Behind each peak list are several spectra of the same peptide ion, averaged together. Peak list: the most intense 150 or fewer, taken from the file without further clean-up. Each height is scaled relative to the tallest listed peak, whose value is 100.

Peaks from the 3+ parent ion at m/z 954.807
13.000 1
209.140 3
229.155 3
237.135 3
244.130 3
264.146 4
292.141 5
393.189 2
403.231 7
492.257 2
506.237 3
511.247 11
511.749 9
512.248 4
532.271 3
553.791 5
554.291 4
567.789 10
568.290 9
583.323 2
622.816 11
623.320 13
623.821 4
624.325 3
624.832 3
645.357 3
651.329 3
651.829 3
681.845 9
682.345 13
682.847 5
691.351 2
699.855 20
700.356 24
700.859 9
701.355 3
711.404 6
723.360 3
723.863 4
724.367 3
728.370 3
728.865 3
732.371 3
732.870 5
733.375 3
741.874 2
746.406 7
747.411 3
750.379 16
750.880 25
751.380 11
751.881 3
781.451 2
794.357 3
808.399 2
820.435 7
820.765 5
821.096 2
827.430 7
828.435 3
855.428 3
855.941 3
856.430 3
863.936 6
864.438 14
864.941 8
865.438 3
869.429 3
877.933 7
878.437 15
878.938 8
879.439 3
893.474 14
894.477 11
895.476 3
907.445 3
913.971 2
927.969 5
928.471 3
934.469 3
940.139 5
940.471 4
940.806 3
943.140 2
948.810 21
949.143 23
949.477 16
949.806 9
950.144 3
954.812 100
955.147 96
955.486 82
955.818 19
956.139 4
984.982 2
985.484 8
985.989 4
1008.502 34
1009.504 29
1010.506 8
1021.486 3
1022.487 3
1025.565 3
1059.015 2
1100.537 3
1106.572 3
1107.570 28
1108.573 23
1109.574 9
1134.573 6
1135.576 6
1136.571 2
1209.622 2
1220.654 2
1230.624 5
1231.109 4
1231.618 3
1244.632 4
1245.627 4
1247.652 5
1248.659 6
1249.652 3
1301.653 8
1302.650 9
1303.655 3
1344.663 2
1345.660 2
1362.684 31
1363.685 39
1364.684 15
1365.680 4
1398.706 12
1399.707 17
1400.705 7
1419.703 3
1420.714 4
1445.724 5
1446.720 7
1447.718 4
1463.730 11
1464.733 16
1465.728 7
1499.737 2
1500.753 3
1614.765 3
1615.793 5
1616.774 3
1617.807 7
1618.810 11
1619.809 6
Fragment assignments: y3 (403.231); y4 (532.271); y5 (645.357); y6 (746.406); y7 (893.474); y8 (1008.502); y9 (1107.570); y10 (1244.632); y10^2 (622.816); y11 (1301.653); y11^2 (651.329); y12 (1398.706); y12^2 (699.855); y13 (1499.737); y13^2 (750.379); y14 (1614.765); y15^2 (864.438); y21^3 (820.435); b6 (794.357); b7 (907.445); b10 (1248.659); b10^2 (624.832); b11 (1363.685); b11^2 (682.345); b12 (1464.733); b12^2 (732.870); b14 (1618.810); b15^2 (878.437); b16^2 (927.969); b17^2 (985.484); b18^2 (1059.015); b21^2 (1230.624); b23^2 (1344.663); y12-NH3^2 (691.351); y13-NH3^2 (741.874); y15-H2O^2 (855.428); y15-NH3^2 (855.941); b11-H2O (1345.660); b12-H2O (1446.720); b12-H2O^2 (723.863); b15-H2O^2 (869.429); b19-H2O^2 (1100.537); a7 (879.439); a10 (1220.654); parent-H2O^3 (948.810); parent^3 (954.812); int. HV-CO (209.140); int. HV (237.135); int. PGH (292.141); int. TPGH (393.189); int. PGHVD (506.237); y10^2 isotope (623.320); y10^2 2nd isotope (623.821); y10^2 3rd isotope (624.325); y11^2 isotope (651.829); b11^2 isotope (682.847); y12^2 isotope (700.356); y12^2 2nd isotope (700.859); y12^2 3rd isotope (701.355); b12-H2O^2 isotope (724.367); b12^2 isotope (733.375); y6 isotope (747.411); y13^2 isotope (750.880); y13^2 2nd isotope (751.380); y13^2 3rd isotope (751.881); y21^3 isotope (820.765); y21^3 2nd isotope (821.096); y15-NH3^2 isotope (856.430); y15^2 isotope (864.941); y15^2 2nd isotope (865.438); b15^2 isotope (878.938); y7 isotope (894.477); y7 2nd isotope (895.476); b16^2 isotope (928.471); parent-H2O^3 isotope (949.143); parent-H2O^3 2nd isotope (949.477); parent-H2O^3 3rd isotope (949.806); parent^3 isotope (955.147); parent^3 2nd isotope (955.486); parent^3 3rd isotope (955.818); b17^2 isotope (985.989); y8 isotope (1009.504); y8 2nd isotope (1010.506); y9 isotope (1108.573); y9 2nd isotope (1109.574); b21^2 isotope (1231.109); b21^2 2nd isotope (1231.618); y10 isotope (1245.627); b10 isotope (1249.652); y11 isotope (1302.650); y11 2nd isotope (1303.655); b11 isotope (1364.684); b11 2nd isotope (1365.680); y12 isotope (1399.707); y12 2nd isotope (1400.705); b12-H2O isotope (1447.718); b12 isotope (1465.728); y13 isotope (1500.753); b14 isotope (1619.809)
Leading candidate: Q[Gln->pyro-Glu]YEPHRIN[Deamidated]IIDTPGHVDFTIEVER, probability 99%
Modified residues: cyclisation to pyroglutamate on Q1 and deamidation on N8
Calculated monoisotopic mass: 2861.3984 Da
Bond coverage: 17 of 23

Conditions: The sample was prepared from Escherichia coli. Fragmentation was done with HCD.